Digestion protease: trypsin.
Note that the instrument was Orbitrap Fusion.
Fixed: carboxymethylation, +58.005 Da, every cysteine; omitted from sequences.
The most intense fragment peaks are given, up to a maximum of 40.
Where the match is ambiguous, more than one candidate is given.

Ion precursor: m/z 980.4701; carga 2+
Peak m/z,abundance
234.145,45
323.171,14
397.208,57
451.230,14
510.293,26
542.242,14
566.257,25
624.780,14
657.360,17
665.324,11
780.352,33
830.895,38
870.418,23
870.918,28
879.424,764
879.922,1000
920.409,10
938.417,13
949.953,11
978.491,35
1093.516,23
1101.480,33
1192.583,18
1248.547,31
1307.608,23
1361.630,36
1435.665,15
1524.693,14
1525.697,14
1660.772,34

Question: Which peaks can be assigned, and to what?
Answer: y2 at 234.145, int(PPQ) at 323.171, b4 at 397.208, int(PPQQ) at 451.230, y4 at 510.293, int(PPQQD) at 566.257, y5 at 657.360, int(PPQQDV) at 665.324, y14^2 at 830.895, y15-H2O^2 at 870.418, y15-NH3^2 at 870.918, y15^2 at 879.424, y15^2 isotope at 879.922, y8 at 978.491, y9 at 1093.516, y10 at 1192.583, y11 at 1307.608, y12 at 1435.665, y14 at 1660.772

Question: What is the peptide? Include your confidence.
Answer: TTPPQQDVDGTYFLYSK (confident)

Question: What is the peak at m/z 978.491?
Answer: m/z 978.491 = y8; the last 8 residues (GTYFLYSK), charge 1+.